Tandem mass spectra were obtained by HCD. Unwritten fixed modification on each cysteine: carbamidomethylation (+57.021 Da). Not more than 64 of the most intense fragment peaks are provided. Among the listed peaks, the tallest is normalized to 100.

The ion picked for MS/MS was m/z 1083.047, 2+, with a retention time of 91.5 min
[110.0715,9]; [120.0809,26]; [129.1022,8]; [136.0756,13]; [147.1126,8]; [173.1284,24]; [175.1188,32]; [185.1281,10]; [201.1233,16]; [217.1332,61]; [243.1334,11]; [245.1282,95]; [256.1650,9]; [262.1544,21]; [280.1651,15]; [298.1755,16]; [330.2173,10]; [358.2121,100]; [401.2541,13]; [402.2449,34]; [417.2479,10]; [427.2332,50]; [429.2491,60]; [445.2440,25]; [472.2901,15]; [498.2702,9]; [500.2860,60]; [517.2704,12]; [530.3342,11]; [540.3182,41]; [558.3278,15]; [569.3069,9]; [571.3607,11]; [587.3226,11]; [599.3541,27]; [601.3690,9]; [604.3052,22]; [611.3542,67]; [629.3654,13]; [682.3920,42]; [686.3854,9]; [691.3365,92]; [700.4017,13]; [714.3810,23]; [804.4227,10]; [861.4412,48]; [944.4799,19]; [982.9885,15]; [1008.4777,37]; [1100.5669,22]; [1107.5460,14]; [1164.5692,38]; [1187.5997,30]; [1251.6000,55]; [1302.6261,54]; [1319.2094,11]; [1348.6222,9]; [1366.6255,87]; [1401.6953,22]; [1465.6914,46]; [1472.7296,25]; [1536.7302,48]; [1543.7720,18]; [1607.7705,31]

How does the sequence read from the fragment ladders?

For precursor m/z 1083.047 and charge 2+: neutral mass 2164.079 Da.

y series from the C-terminal end, starting value H2O + H+ (19.018):
y1 175.1188: +156.1010 = R
y3 402.2449: +227.1261 = maybe A + R, or L/I + N, or Q + V; order not shown
y4 517.2704: +115.0255 = D
y5 604.3052: +87.0348 = S
y6 691.3365: +87.0313 = S
y7 804.4227: +113.0862 = L/I
y8 861.4412: +57.0185 = G
y9 1008.4777: +147.0365 = M(+15.99)
y10 1107.5460: +99.0683 = V
y11 1164.5692: +57.0232 = G
y12 1251.6000: +87.0308 = S
y13 1366.6255: +115.0255 = D
y14 1465.6914: +99.0659 = V
y15 1536.7302: +71.0388 = A
y16 1607.7705: +71.0403 = A
What remains between the final y ion and the whole peptide (MH+)? 557.32 = unidentified residues

The b-ion series, read from the N-terminus, with a start of 1.007 (one proton):
b2 201.1233: +200.1160 = maybe L/I + S, or T + V; order not shown
b3 298.1755: +97.0522 = P
b4 445.2440: +147.0685 = F
b5 558.3278: +113.0838 = L/I
b6 629.3654: +71.0376 = A
b7 700.4017: +71.0363 = A

Result: [gap 200.1160]PFLAAVDSGVM[Oxidation]GLSSD[gap 227.1261]R, incomplete where a mass is shown. I and L are not distinguished.

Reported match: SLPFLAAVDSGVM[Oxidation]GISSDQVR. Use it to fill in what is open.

200.1160 = SL (calculated 200.116)
227.1261 = QV (calculated 227.127)
The whole peptide comes to 2164.083 Da, against 2164.079 measured.

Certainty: 0.99
Annotated peaks: {"358.2121": "internal-LPF", "245.1282": "internal-PF", "691.3365": "y6+", "1366.6255": "y13+", "611.3542": "b6-H2O+", "217.1332": "internal-PF-CO", "500.2860": "internal-PFLAA", "429.2491": "internal-PFLA", "1251.6000": "y12+", "1302.6261": "y13-CH4SO+", "427.2332": "b4-H2O+", "861.4412": "y8+", "1536.7302": "y15+", "1465.6914": "y14+", "682.3920": "b7-H2O+", "540.3182": "b5-H2O+", "1164.5692": "y11+", "1008.4777": "y9+", "402.2449": "y3+", "175.1188": "y1+", "1607.7705": "y16+", "1187.5997": "y12-CH4SO+", "599.3541": "internal-PFLAAV", "120.0809": "F immonium", "1472.7296": "y15-CH4SO+", "445.2440": "b4+", "173.1284": "a2+", "604.3052": "y5+", "1401.6953": "y14-CH4SO+", "1100.5669": "y11-CH4SO+", "944.4799": "y9-CH4SO+", "1543.7720": "b16-H2O+", "201.1233": "b2+", "298.1755": "b3+", "280.1651": "b3-H2O+", "982.9885": "y19++", "558.3278": "b5+", "1107.5460": "y10+", "629.3654": "b6+", "700.4017": "b7+", "517.2704": "y4+", "530.3342": "a5+", "804.4227": "y7+", "417.2479": "a4+", "185.1281": "internal-LA", "601.3690": "a6+", "256.1650": "internal-LAA", "1348.6222": "y13-H2O+"}